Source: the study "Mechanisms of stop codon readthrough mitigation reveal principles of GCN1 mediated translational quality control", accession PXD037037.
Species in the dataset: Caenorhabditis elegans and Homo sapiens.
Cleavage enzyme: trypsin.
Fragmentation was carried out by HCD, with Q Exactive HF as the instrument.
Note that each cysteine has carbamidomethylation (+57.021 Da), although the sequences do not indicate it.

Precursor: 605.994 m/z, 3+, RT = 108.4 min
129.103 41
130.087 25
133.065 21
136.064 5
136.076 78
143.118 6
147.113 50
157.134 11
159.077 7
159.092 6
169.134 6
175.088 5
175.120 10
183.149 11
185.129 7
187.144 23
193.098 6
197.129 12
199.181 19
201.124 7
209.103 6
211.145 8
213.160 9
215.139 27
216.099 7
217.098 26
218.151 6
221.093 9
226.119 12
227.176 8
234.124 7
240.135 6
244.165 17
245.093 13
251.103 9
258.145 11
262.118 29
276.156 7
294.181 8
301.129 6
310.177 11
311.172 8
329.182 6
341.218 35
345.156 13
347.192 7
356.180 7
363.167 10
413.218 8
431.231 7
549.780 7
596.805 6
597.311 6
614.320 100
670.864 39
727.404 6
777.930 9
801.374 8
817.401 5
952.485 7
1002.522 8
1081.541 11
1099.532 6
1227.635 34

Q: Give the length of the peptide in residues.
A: Peptide length = 16 residues.

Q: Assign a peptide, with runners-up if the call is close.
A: FNTILPQAIRDEAAEK (99%)

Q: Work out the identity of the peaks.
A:
y(1) 147.113
y(2) 276.156
y(3) 347.192
y(9) 1002.522
y(11) 1227.635
y(11) 2+ 614.320
y(12) 2+ 670.864
y(13) 2+ 727.404
y(14) 2+ 777.930
b(2) 262.118
b(3) 363.167
y(1)-H2O 129.103
y(1)-NH3 130.087
y(2)-H2O 258.145
y(3)-H2O 329.182
y(7)-NH3 801.374
b(2)-NH3 245.093
b(3)-H2O 345.156
a(2) 234.124
internal-AI-CO 157.134
internal-LP-CO 183.149
internal-AI 185.129
internal-TI-CO 187.144
internal-TI-H2O 197.129
internal-IL-CO 199.181
internal-LP 211.145
internal-TI 215.139
internal-NT 216.099
internal-PQ 226.119
internal-IL 227.176

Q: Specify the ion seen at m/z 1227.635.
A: m/z 1227.635 represents y(11), namely the last 11 residues (PQAIRDEAAEK), charge 1+.

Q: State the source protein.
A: Small ribosomal subunit protein uS14m (mrps-14, P49391, Caenorhabditis elegans), residues 130 to 145.

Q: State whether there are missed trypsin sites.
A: Yes, 1: after R10.

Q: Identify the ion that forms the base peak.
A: It is y(11) 2+ at m/z 614.320: the last 11 residues (PQAIRDEAAEK), charge 2+.